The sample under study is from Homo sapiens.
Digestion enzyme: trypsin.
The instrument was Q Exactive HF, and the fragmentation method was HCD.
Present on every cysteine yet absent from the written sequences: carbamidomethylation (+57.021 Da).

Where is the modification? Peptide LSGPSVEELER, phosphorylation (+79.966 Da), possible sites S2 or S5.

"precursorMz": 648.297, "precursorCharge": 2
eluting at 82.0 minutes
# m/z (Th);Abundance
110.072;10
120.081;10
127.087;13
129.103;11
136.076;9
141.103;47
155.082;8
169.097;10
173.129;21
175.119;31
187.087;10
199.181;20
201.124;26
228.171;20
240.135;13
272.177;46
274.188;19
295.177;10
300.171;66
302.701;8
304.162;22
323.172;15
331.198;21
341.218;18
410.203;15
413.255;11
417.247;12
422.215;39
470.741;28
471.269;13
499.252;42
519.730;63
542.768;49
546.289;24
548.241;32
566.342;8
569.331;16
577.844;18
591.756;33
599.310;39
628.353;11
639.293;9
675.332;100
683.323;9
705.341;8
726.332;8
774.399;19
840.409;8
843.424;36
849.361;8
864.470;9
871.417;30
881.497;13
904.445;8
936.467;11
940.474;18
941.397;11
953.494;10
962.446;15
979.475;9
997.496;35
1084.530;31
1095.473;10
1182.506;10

Result: site S5, LSGPS(ph)VEELER. b2+ at 201.124, y8++ at 519.730 and y9++ at 548.241 can be matched with the modification on S5, but not with it on S2.

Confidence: 99%
Peak assignments: 127.087 (internal GP-CO) | 155.082 (internal GP) | 173.129 (a2+) | 175.119 (y1+) | 201.124 (b2+) | 240.135 (b3-H2O+) | 304.162 (y2+) | 417.247 (y3+) | 422.215 (y7-H3PO4++) | 470.741 (y8-H3PO4++) | 499.252 (y9-H3PO4++) | 519.730 (y8++) | 542.768 (y10-H3PO4++) | 546.289 (y4+) | 548.241 (y9++) | 591.756 (y10++) | 599.310 (prec-H3PO4++) | 639.293 (prec-H2O++) | 675.332 (y5+) | 774.399 (y6+) | 843.424 (y7-H3PO4+) | 940.474 (y8-H3PO4+) | 941.397 (y7+) | 997.496 (y9-H3PO4+) | 1084.530 (y10-H3PO4+) | 1095.473 (y9+) | 1182.506 (y10+)